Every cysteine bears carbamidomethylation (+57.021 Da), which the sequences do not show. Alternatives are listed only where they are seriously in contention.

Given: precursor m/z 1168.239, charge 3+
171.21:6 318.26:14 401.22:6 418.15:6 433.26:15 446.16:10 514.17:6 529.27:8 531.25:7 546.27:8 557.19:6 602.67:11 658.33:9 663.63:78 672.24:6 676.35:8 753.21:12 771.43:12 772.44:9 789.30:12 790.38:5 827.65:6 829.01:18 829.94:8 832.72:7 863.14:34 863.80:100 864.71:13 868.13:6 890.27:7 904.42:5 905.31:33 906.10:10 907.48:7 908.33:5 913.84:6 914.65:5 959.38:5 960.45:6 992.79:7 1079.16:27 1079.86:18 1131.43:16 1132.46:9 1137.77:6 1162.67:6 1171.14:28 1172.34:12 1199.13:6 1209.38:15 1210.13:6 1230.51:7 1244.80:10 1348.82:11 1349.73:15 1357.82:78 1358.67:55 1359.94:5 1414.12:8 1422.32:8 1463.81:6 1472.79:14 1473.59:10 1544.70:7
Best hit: IGAFGLTEPEAGSDAGGTQTVAELVGDHYILN[Deamidated]GNK [0.95]
Modified residues: deamidation on N32
Molecular formula: C152H236N40O55
Monoisotopic mass: 3501.6900 Da
Explained intensity: 37%
From protein: Rubredoxin (HMPREF0389_01462, D6GTM4)
Organism: Filifactor alocis
Order not fixed by the main ion series: I1-G2, A3-G5, L6-T7, P9-E10, G12-D14, A15-G17, T18-E23, L24-V25, G26-D27, H28-I30, G33-K35
Interpreted peaks: 318.26 y3+, 433.26 y4+, 546.27 y5+, 959.38 y8+, 1131.43 y10+, 672.24 y12++, 658.33 y18+++, 1079.86 y21++, 1209.38 y24++, 1244.80 y25++, 1357.82 y27++, 905.31 y27+++, 1422.32 y28++, 171.21 b2+, 446.16 b5+, 789.30 b8+, 529.27 y5-NH3+, 1348.82 y27-H2O++, 1463.81 y29-H2O++, 771.43 b8-H2O+, 418.15 a5+, 531.25 a6+, 1472.79 y13+ or y29++, 790.38 b8+ M+1, 1132.46 y10+ M+1

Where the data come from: Species of origin: Filifactor alocis. Recorded for this sample: material: cells; medium: fastidious anaerobe agar; time: 3 days; extract: tryptic digest (PreOmics iST). Protease: trypsin. Spectra were recorded on Orbitrap Fusion using HCD fragmentation. MS2 resolution: low (0.5 m/z tolerance).